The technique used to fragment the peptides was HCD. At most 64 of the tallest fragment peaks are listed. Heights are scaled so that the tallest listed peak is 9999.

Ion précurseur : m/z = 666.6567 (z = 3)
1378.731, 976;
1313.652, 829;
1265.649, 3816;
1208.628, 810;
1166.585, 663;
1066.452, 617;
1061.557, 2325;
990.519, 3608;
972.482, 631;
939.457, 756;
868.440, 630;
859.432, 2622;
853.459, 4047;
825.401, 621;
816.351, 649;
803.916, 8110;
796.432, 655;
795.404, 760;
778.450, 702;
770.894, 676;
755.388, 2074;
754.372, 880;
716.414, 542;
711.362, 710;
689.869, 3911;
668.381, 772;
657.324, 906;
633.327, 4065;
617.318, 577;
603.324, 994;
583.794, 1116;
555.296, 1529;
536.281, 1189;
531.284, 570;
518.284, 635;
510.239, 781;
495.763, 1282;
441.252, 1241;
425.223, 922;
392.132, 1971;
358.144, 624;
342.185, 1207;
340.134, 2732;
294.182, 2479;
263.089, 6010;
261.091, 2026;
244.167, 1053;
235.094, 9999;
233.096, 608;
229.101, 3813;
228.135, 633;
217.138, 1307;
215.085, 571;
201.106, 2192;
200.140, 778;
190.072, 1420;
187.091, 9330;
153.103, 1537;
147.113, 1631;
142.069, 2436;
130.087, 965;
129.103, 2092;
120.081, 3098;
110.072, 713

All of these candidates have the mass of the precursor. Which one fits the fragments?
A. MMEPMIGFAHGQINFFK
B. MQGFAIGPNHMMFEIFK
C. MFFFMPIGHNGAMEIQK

Best fit: A
Looking at matched b and y ions, we get 21 for A, 2 for B and 1 for C.

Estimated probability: 99%
Peak annotations:
110.072 imm(H)
120.081 imm(F)
129.103 y1-18
130.087 y1-17
147.113 y1
200.140 internal IN-28
201.106 internal PM-28
228.135 internal IN
229.101 internal PM
233.096 internal ME-28
235.094 a2
261.091 internal ME
263.089 b2
294.182 y2
340.134 internal MEP-18
342.185 internal PMI
358.144 internal MEP
392.132 b3
441.252 y3
495.763 y8^2
531.284 y9^2
536.281 y14^3
555.296 y4
617.318 internal PMIGFA
633.327 y11^2
668.381 y5
689.869 y12^2
755.388 y13^2
795.404 y14-17^2
796.432 y6
803.916 y14^2
853.459 y7
859.432 y15-18^2
868.440 y15^2
990.519 y8
1061.557 y9
1208.628 y10
1265.649 y11
1378.731 y12